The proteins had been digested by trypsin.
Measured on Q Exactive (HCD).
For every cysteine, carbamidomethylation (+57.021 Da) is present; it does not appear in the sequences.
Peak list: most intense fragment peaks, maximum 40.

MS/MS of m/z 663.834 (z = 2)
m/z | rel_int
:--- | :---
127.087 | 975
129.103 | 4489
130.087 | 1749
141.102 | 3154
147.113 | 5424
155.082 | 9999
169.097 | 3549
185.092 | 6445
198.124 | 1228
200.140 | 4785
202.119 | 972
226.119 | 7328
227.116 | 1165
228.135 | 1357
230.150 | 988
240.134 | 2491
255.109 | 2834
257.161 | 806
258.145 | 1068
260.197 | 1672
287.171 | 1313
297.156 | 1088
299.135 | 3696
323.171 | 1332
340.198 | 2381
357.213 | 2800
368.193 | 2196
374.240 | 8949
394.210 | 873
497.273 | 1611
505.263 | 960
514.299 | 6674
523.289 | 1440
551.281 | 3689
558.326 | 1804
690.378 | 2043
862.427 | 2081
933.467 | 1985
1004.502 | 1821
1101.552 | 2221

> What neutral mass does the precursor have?
The expression (m/z − 1.00728) × 2 evaluates to 1325.653 Da.

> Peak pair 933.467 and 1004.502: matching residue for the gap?
Gap: 71.035 | Match: alanine (A) | Residue mass: 71.037

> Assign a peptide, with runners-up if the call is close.
PGAPAAGDGKTEQK [0.99]

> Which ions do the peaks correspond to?
147.113  y1
505.263  y4
690.378  y6
862.427  y8
933.467  y9
1004.502  y10
1101.552  y11
551.281  y11 2+
155.082  b2
226.119  b3
323.171  b4
394.210  b5
129.103  y1-H2O
130.087  y1-NH3
257.161  y2-H2O
258.145  y2-NH3
127.087  a2
198.124  a3
240.134  APA internal
287.171  GKT internal
297.156  GAPA internal

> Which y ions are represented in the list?
y1, y4, y6, y8, y9, y10 and y11.

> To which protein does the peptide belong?
Heterogeneous nuclear ribonucleoprotein U (HNRNPU, Q00839), residues 225 to 238.

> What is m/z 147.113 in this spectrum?
The peak at m/z 147.113 is assigned to y1, which represents the last residue (K), charge 1+.

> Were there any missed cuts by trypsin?
It contains 1, located after K10.